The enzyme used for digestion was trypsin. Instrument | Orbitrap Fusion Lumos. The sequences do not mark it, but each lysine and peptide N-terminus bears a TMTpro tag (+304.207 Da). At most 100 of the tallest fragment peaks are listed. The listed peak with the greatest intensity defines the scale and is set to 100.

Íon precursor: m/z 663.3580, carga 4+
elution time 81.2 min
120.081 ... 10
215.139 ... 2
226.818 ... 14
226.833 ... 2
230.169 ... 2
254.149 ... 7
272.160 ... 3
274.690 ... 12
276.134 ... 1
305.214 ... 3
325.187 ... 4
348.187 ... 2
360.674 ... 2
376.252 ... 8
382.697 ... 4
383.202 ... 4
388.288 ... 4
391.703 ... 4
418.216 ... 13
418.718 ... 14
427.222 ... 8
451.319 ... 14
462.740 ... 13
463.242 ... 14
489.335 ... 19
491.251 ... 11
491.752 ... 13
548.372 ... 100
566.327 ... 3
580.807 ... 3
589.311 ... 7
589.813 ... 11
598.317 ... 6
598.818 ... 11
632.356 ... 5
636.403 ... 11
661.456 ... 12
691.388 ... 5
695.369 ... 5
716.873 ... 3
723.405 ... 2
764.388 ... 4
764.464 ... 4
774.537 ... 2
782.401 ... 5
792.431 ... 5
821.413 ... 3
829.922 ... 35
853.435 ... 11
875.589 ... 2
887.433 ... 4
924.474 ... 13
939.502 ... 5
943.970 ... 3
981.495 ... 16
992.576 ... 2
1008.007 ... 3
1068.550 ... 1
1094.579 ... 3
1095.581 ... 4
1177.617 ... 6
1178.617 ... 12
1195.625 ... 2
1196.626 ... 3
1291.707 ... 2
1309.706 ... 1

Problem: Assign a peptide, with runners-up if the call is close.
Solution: ALFQLDPERAHEFTFQQLR
Match confidence: confident, 99%

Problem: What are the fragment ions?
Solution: 691.39 -> y5, 792.43 -> y6, 939.50 -> y7, 1068.55 -> y8, 716.87 -> y11++, 829.92 -> y13++, 887.43 -> y14++, 943.97 -> y15++, 1008.01 -> y16++, 376.25 -> b1, 489.34 -> b2, 636.40 -> b3, 764.46 -> b4, 992.58 -> b6, 723.41 -> b10++, 821.41 -> y13-NH3++, 383.20 -> internal PER, 120.08 -> Imm-F, 305.21 -> intact tag

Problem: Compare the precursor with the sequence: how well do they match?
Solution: The calculated m/z comes out at 663.3570, for an error of +1.5 ppm.

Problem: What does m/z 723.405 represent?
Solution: m/z 723.405 is identified as b10++, representing the first 10 residues (ALFQLDPERA), charge 2+.